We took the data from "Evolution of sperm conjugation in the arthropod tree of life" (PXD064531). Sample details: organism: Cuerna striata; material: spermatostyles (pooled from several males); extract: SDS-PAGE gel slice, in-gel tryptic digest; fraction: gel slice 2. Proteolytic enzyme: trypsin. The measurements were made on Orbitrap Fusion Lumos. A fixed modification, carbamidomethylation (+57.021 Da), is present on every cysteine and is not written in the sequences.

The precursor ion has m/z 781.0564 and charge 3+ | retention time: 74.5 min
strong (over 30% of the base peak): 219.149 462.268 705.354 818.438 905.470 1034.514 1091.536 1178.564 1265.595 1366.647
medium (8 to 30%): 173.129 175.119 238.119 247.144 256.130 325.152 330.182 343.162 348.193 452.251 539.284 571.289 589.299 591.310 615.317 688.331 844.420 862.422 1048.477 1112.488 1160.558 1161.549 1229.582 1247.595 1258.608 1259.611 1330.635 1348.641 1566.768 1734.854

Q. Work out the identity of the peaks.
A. y1 +R 175.119; y4 +STV 462.268; y5 +E 591.310; y6 +N 705.354; y7 +L 818.438; y8 +S 905.470; y9 +E 1034.514; y10 +G 1091.536; y11 +S 1178.564; y12 +S 1265.595; y13 +T 1366.647; y15 +SL 1566.768; y17 +PA 1734.854; b2 +FV 247.144; b3 +T 348.193; y6-NH3 688.331; y11-H2O 1160.558; y11-NH3 1161.549; y12-H2O 1247.595; y13-H2O 1348.641; b3-H2O 330.182; b6-H2O 589.299; b9-H2O 844.420; a2 219.149; int. SPA-H2O 238.119; int. SPA 256.130; int. SPAS 343.162

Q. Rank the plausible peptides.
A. FVTATSPASLTSSGESLNESTVR
Confidence: 99%

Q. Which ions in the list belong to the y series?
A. y1, y4, y5, y6, y7, y8, y9, y10, y11, y12, y13, y15 and y17.

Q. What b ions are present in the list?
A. b2 and b3.

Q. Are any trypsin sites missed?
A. There are none.

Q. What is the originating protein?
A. 2-oxoglutarate dehydrogenase, mitochondrial (g.20848, A0A1B6EUW2, Cuerna arida), residues 94 to 116.